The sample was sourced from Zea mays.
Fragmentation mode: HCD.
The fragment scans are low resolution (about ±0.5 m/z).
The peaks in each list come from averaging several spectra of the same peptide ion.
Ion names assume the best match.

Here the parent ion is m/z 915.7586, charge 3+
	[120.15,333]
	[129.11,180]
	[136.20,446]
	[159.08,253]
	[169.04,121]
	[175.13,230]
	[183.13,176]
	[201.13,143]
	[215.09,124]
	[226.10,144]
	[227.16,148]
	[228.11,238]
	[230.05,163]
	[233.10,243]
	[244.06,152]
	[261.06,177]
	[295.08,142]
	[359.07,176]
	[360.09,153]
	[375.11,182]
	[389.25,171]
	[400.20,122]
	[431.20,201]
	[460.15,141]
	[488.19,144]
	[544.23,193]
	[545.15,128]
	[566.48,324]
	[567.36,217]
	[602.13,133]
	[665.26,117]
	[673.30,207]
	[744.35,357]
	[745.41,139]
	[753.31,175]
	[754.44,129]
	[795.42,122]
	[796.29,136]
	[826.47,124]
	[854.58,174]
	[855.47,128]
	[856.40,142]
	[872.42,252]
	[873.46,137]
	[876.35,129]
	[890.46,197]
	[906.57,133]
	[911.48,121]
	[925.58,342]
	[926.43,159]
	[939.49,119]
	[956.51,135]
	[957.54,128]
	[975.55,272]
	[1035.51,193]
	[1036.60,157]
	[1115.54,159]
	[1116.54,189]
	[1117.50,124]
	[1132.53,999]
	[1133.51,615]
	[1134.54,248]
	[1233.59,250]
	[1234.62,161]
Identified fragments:
m/z 1133.51: y10
m/z 136.20: imm(Y)
m/z 744.35: y7
m/z 159.08: imm(W)
m/z 1134.54: y10 iso1
m/z 228.11: b2
m/z 175.13: y1
m/z 673.30: y6
m/z 431.20: y4
m/z 544.23: y5
m/z 1116.54: y10-NH3
m/z 359.07: b3
m/z 753.31: b7-NH3
m/z 1115.54: y10-H2O
m/z 488.19: b4
m/z 856.40: y8-NH3
m/z 460.15: a4
m/z 745.41: y7 iso1
m/z 956.51: b8
m/z 602.13: b5
m/z 215.09: y2-NH3
m/z 1117.50: y10-NH3 iso1
Call: NLMENPAWYTQYTPYQ[Deamidated]AEIAQGR
Assignment confidence: moderate, 65%
Also possible: NLMENPAWYTQ[Deamidated]YTPYQAEIAQGR (very low, 30%)
The peaks do not settle the modification site.